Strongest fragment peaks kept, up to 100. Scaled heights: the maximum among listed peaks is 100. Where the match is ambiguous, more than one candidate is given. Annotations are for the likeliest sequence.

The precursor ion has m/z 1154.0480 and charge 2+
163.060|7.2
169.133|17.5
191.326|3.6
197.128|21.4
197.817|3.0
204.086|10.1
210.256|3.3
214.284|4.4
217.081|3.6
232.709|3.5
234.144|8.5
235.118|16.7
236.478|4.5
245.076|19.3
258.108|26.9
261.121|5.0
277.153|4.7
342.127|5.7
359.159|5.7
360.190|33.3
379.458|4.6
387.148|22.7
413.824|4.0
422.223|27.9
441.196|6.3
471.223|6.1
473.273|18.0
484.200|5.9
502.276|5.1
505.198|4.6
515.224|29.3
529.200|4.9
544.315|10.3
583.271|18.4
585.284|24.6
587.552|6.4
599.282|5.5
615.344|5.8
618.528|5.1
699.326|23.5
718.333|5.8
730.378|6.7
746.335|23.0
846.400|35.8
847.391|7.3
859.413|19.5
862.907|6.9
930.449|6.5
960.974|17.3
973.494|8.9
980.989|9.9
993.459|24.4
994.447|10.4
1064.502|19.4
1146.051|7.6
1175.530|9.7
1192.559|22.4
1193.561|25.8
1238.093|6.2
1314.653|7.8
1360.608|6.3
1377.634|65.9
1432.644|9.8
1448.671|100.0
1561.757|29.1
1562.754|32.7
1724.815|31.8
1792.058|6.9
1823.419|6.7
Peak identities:
m/z 169.133: int(PV-CO)
m/z 197.128: int(PV)
m/z 217.081: int(DE-CO)
m/z 234.144: y2
m/z 245.076: int(DE)
m/z 258.108: b3
m/z 277.153: int(YI)
m/z 342.127: int(DEP)
m/z 360.190: int(PVY)
m/z 387.148: b4
m/z 422.223: y4
m/z 441.196: int(DEPV)
m/z 473.273: int(PVYI)
m/z 484.200: b5
m/z 583.271: b6
m/z 585.284: y5
m/z 699.326: y6
m/z 718.333: a7
m/z 746.335: b7
m/z 846.400: y7
m/z 859.413: b8
m/z 862.907: y15++
m/z 930.449: b9
m/z 960.974: y17++
m/z 993.459: y8
m/z 1064.502: y9
m/z 1175.530: y10-NH3
m/z 1192.559: y10
m/z 1193.561: y10 isotope
m/z 1360.608: y12-NH3
m/z 1377.634: y12
m/z 1448.671: y13
m/z 1561.757: y14
m/z 1562.754: y14 isotope
m/z 1724.815: y15
Interpretation: AADEPVYIAGQQAFFNYSTSK
Confidence in the match: 99%
Could also be: none
Formula: C105H151N25O34; Calculated mass: 2306.0855 Da; Explained intensity: 76%; Backbone bonds with an ion: 15 of 20; From protein: Heterogeneous nuclear ribonucleoprotein L-like (HNRNPLL, Q8WVV9); Location: 131-151; Observed mass: 2306.081 Da; Order not shown by the fragments: A1-D3, G10-Q11, S18-T19, S20-K21

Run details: The material is from Homo sapiens. The sample: strain: K562; treatment: none (nuclear proteome); extract: nuclear extract, FASP digest; method: label-free, SAX fractionation; fraction: SAX pH 4. Fragmentation method: HCD.